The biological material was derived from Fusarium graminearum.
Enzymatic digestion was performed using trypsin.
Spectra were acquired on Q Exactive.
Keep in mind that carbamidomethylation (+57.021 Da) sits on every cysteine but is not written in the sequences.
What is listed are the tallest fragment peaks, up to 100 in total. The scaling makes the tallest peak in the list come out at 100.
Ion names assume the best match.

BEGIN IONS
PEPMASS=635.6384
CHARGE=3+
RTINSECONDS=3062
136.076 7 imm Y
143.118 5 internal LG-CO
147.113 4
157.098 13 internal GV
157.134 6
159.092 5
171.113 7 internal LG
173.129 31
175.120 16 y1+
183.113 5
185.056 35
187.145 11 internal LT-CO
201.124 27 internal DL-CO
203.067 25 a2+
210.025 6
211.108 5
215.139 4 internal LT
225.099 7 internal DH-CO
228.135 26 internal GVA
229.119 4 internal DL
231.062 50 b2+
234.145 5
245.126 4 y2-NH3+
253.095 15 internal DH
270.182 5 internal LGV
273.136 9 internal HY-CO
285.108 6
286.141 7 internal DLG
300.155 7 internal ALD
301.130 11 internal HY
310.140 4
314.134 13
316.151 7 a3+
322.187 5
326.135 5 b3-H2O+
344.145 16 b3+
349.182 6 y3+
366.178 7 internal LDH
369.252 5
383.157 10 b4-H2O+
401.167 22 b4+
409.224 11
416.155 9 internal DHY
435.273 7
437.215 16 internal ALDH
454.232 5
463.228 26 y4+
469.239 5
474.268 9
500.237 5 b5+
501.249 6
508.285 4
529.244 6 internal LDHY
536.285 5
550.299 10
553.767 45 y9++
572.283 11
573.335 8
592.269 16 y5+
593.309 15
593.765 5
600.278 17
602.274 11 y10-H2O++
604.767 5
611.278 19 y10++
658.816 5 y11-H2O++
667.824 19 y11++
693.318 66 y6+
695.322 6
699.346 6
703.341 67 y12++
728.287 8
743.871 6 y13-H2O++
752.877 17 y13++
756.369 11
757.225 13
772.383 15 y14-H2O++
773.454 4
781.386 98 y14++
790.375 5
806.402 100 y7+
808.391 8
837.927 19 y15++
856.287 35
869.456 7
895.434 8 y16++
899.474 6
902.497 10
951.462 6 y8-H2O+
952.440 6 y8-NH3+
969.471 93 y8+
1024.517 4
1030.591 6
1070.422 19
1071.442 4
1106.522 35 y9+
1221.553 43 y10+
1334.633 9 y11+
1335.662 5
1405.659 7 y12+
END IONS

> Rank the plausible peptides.
DDLGVALDHYLTENSSR
Probability: 0.99